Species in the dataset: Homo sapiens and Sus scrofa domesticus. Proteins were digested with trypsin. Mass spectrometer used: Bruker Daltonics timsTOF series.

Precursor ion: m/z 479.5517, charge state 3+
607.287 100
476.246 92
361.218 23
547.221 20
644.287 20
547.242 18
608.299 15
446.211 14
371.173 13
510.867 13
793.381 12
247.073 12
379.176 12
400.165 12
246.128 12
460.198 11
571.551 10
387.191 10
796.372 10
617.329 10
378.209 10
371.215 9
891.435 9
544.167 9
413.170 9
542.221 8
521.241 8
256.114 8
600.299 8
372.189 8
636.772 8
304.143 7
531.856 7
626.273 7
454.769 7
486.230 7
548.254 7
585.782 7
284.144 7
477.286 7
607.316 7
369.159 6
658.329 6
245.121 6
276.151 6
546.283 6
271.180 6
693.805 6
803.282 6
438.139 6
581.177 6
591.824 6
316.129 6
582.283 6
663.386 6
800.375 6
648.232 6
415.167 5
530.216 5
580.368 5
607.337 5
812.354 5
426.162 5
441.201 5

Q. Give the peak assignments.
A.
- y2-NH3, 245.12
- a2, 246.13
- int. MD, 247.07
- b2-H2O, 256.11
- y5++, 304.14
- y3, 361.22
- int. WSP, 371.17
- b3, 460.20
- y4, 476.25
- b4, 547.24
- y5, 607.29
- b5-H2O, 626.27
- b5, 644.29
- y6, 793.38
- b6-H2O, 812.35

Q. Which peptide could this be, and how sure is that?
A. C[+57.0215]LWSPWMDVSR, high

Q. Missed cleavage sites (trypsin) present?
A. No missed cleavages.

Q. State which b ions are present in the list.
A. b3, b4 and b5.

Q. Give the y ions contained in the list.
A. y3, y4, y5 and y6.